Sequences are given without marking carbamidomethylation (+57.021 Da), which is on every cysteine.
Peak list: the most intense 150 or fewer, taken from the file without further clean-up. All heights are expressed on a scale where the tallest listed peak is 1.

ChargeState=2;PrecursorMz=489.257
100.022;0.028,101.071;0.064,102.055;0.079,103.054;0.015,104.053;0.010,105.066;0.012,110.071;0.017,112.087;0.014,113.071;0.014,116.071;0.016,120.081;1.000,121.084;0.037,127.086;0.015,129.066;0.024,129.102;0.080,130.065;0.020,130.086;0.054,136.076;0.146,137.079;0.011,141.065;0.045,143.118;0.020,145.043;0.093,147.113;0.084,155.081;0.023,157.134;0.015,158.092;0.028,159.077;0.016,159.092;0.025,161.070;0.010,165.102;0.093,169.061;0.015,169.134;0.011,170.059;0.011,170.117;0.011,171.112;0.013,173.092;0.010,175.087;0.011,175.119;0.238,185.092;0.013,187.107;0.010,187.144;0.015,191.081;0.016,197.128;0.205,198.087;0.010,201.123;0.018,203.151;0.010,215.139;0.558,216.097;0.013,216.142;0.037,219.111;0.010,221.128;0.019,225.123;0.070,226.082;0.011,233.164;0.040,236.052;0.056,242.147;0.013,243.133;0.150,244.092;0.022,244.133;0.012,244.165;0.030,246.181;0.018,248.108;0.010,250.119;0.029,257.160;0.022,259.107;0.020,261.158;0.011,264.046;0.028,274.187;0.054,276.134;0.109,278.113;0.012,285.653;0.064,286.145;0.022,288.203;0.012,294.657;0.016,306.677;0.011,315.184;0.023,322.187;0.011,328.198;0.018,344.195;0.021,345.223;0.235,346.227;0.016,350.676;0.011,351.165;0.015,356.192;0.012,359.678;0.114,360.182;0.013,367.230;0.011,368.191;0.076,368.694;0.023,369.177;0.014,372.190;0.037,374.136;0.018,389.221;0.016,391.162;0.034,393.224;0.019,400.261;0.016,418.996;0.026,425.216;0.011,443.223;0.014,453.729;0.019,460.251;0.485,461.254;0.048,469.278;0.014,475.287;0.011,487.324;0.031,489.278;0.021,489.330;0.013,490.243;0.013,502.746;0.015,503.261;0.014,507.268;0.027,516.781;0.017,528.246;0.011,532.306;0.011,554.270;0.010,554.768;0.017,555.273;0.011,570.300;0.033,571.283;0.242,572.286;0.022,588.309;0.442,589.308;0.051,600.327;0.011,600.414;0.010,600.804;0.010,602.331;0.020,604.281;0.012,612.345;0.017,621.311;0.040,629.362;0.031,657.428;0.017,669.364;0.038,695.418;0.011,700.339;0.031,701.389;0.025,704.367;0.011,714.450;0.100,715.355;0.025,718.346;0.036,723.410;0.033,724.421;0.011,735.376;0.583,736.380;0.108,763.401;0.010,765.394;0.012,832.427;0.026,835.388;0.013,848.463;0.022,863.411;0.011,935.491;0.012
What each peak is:
* 175.119 = y1 +R
* 274.187 = y2 +V
* 345.223 = y3 +A
* 460.251 = y4 +D
* 588.309 = y5 +Q
* 294.657 = y5 2+
* 735.376 = y6 +F
* 368.191 = y6 2+
* 848.463 = y7 +L
* 243.133 = b2 +EL
* 158.092 = y1-NH3
* 257.160 = y2-NH3
* 328.198 = y3-NH3
* 443.223 = y4-NH3
* 570.300 = y5-H2O
* 571.283 = y5-NH3
* 285.653 = y5-H2O 2+
* 286.145 = y5-NH3 2+
* 718.346 = y6-NH3
* 359.678 = y6-NH3 2+
* 225.123 = b2-H2O
* 372.190 = b3-H2O
* 102.055 = a1
* 215.139 = a2
* 143.118 = AV-CO internal
* 171.112 = AV internal
* 216.097 = QD-CO internal
* 233.164 = LF-CO internal
* 244.092 = QD internal
* 261.158 = LF internal
* 276.134 = FQ internal
* 391.162 = FQD internal
* 101.071 = imm(Q)
* 112.087 = imm(R-NH3)
* 120.081 = imm(F)
* 121.084 = imm(F) isotope
* 216.142 = a2 isotope
* 244.133 = b2 isotope
* 346.227 = y3 isotope
* 360.182 = y6-NH3 2+ isotope
* 368.694 = y6 2+ isotope
* 461.254 = y4 isotope
* 572.286 = y5-NH3 isotope
* 589.308 = y5 isotope
* 736.380 = y6 isotope
Peptide call: ELFQDAVR [secure]
Modified residues: none | Intensity explained: 68% | Bond coverage: 7 of 7 | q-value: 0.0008 | Precursor neutral mass: 976.499 Da

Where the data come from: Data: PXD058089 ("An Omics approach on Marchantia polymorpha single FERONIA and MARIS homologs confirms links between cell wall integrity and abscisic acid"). The sample material stems from Marchantia polymorpha. Recorded for this sample: run type: fraction series; material: thallus with rhizoids; pooled conditions: Tak-1, Tak-2, Mpfer-1, Mpmri-1; extract: strong cation exchange fractionation; fraction: SCX fraction 7. The peptides result from digestion with trypsin. How were the spectra acquired? On Q Exactive Plus, using HCD.